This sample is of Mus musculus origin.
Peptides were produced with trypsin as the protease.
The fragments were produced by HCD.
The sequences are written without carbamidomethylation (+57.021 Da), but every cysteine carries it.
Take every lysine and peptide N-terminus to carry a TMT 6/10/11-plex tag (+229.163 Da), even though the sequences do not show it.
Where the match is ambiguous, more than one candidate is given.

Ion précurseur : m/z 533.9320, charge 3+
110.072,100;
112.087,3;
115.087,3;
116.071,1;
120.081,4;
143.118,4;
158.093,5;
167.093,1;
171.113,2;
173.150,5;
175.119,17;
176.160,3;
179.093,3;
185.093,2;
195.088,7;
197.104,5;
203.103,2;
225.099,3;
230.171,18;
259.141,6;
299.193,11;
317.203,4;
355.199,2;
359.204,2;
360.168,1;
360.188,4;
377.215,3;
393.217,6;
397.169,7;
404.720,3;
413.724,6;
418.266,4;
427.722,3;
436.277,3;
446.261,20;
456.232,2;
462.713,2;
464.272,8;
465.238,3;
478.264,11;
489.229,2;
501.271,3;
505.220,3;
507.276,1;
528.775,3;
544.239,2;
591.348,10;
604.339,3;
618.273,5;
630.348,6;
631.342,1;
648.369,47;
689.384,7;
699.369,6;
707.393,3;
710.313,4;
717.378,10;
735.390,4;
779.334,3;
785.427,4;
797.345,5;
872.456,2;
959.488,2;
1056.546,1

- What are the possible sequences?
  1. S(ph)FPSSHGLTTTR | 0.99

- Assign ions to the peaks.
  110.072 is imm H; 112.087 is imm R-NH3; 120.081 is imm F; 143.118 is int. GL-CO; 158.093 is y1-NH3; 167.093 is int. HG-CO; 171.113 is int. GL; 175.119 is y1; 185.093 is int. PS; 195.088 is int. HG; 197.104 is int. SH-CO; 203.103 is int. TT; 225.099 is int. SH; 230.171 is cleaved tag; 259.141 is y2-NH3; 359.204 is y3-H2O; 360.188 is y3-NH3; 377.215 is y3; 393.217 is y7++; 397.169 is b1; 427.722 is b6-H3PO4++; 446.261 is b2-H3PO4; 456.232 is b7-H3PO4++; 478.264 is y4; 501.271 is precursor-H3PO4+++; 505.220 is b7++; 528.775 is y10++; 544.239 is b2; 591.348 is y5; 630.348 is b4-H3PO4; 631.342 is y6-NH3; 648.369 is y6; 710.313 is b4-H2O; 717.378 is b5-H3PO4; 785.427 is y7; 797.345 is b5-H2O; 872.456 is y8; 959.488 is y9; 1056.546 is y10

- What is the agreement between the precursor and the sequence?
  Taking 533.9292 as the calculated m/z, the error equals +5.3 ppm.

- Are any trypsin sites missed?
  Zero missed sites.